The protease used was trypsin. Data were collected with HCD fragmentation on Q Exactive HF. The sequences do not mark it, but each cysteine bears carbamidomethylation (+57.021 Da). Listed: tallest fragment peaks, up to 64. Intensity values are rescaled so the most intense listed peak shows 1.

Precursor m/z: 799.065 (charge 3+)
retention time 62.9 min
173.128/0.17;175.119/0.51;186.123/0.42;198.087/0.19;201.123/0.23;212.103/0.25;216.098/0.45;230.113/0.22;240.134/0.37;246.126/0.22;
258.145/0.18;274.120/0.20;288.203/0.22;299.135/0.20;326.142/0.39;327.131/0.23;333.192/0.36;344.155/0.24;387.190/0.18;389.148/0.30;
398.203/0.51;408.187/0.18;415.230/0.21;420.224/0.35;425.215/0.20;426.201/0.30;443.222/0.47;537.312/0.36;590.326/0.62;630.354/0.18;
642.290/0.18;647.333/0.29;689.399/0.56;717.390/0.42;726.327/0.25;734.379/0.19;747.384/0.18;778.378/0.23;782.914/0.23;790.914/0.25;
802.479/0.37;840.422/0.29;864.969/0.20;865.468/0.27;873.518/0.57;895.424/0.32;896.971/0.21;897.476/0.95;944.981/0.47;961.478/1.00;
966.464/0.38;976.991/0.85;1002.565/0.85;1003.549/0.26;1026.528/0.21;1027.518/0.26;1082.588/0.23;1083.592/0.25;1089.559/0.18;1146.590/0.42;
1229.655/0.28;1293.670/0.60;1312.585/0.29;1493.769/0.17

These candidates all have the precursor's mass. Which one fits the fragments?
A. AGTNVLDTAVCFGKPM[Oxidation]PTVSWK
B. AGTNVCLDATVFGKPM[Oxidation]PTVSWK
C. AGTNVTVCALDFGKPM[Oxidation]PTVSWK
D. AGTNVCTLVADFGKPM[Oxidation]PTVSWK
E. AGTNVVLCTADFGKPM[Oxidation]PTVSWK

Chosen: B (AGTNVCLDATVFGKPM[Oxidation]PTVSWK). Ion matches (b and y): 13 for A, 18 for B, 13 for C, 14 for D and 13 for E.

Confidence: very strong
What each peak is: 212.103 (b3-H2O) | 230.113 (b3) | 326.142 (b4-H2O) | 327.131 (b4-NH3) | 333.192 (y2) | 344.155 (b4) | 389.148 (internal-CLD) | 415.230 (a5) | 420.224 (y3) | 425.215 (b5-H2O) | 426.201 (b5-NH3) | 443.222 (b5) | 647.333 (y11(2+)) | 717.390 (y6) | 747.384 (y13(2+)) | 782.914 (y14(2+)) | 840.422 (y15(2+)) | 864.969 (y16-CH4SO(2+)) | 865.468 (y16-CH4SO(2+) iso1) | 896.971 (y16(2+)) | 897.476 (y8-CH4SO) | 944.981 (y17-CH4SO(2+)) | 961.478 (y8) | 976.991 (y17(2+)) | 1026.528 (y18(2+)) | 1082.588 (y10-CH4SO) | 1083.592 (y10-CH4SO iso1) | 1089.559 (y9) | 1146.590 (y10) | 1293.670 (y11) | 1493.769 (y13)